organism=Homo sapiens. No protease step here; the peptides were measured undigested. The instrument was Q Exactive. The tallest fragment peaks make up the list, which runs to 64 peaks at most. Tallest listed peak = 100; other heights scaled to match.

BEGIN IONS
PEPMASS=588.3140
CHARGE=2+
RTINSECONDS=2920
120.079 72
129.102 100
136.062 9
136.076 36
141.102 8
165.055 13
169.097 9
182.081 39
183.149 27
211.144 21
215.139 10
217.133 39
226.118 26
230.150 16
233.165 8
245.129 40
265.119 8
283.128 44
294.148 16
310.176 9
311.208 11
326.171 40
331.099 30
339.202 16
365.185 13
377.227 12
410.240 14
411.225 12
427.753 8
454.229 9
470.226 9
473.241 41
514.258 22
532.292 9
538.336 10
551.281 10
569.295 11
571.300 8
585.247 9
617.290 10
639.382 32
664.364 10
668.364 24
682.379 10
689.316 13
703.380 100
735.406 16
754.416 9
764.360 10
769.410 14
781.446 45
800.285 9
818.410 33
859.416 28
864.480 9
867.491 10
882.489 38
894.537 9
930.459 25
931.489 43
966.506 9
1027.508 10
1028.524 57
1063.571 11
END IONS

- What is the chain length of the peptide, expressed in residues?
  The peptide is 10 residues long.

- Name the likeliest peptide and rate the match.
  {"FPLDPQLAKM[+15.9949]": 0.99}

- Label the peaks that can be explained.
  703.380 y(6); 120.079 immonium F; 931.489 y(8); 473.241 b(4); 245.129 b(2); 217.133 a(2); 818.410 y(7); 639.382 y(6)-CH4SO; 230.150 y(2)-CH4SO; 339.202 int. PQL; 294.148 y(2); 410.240 int. PQLA; 365.185 y(3); 551.281 int. PLDPQ; 664.364 int. PLDPQL; 538.336 int. PQLAK; 867.491 y(8)-CH4SO; 454.229 int. LDPQ
Likely co-fragmented peptide: IPDEKVVITY (2+, m/z 588.83): 182.081 y(1); 211.144 b(2); 283.128 y(2); 326.171 b(3); 682.379 b(6); 781.446 b(7); 1063.571 y(9)